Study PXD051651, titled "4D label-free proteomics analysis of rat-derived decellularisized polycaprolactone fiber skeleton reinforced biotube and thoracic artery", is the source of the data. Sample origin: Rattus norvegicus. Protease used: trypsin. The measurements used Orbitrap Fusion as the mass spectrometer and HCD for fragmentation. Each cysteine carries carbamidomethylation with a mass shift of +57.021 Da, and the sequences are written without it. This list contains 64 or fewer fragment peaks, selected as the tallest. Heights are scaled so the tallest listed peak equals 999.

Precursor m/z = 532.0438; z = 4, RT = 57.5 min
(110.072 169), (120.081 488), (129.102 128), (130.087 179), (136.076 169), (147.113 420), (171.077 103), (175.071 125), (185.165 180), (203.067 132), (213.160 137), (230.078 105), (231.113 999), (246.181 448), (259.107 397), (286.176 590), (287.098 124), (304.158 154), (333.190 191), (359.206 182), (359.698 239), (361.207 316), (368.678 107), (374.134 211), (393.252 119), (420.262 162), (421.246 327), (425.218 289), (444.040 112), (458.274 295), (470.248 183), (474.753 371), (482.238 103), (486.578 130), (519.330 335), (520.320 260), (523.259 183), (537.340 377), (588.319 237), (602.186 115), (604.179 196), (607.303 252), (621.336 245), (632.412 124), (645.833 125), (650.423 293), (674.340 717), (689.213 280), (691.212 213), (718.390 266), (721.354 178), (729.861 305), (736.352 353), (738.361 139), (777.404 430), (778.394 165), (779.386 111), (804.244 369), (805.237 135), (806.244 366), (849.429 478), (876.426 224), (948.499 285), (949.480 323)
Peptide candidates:
1) QPLVVLQGN[Deamidated]NIVLEHHASR (confidence 0.90)
2) QPLVVLQGNN[Deamidated]IVLEHHASR (confidence 0.05)
PTMs: deamidation on N9 | Chemical formula: C93H153N29O28 | Theoretical neutral mass: 2124.1440 Da | Mass error: +1.0 ppm | Cleavages seen: 11 of 18 | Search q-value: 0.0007 | Taxon: Rattus norvegicus | Neutral mass: 2124.146 Da
Peak labels for the leading candidate: 674.340 (y12^2+), 849.429 (y7), 537.340 (b5), 474.753 (y8^2+), 736.352 (y6), 519.330 (b5-H2O), 421.246 (b4-NH3), 729.861 (y13-NH3^2+), 650.423 (b6), 425.218 (y7^2+), 948.499 (y8), 520.320 (b5-NH3), 607.303 (y5), 588.319 (y10^2+), 333.190 (y3), 470.248 (y4), 110.072 (imm(H)), 420.262 (b4-H2O), 304.158 (y5^2+), 738.361 (y13^2+), 645.833 (y11^2+), 632.412 (b6-H2O), 287.098 (internal GN[Deamidated]N), 368.678 (y6^2+)